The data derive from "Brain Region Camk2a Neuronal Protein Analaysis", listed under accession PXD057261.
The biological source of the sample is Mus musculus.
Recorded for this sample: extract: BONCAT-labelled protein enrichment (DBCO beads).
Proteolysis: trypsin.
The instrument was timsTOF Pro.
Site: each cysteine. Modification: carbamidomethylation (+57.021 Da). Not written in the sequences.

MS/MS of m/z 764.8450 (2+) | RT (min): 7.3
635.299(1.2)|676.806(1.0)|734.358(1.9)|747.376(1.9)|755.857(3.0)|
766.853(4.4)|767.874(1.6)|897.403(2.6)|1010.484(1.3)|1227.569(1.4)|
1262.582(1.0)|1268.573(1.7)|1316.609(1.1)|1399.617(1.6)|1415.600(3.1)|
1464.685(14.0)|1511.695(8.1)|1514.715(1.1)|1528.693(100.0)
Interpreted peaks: 734.358 y6 | 897.403 y7 +M(diox) | 1010.484 y8 +I | 1268.573 y10 +EE | 1415.600 y11 +M(ox) | 1528.693 prec
Shortlist:
- LM(ox)EEIM(diox)SEKENK (0.40)
- something unlisted (0.60)
Measured neutral mass: 1527.675 Da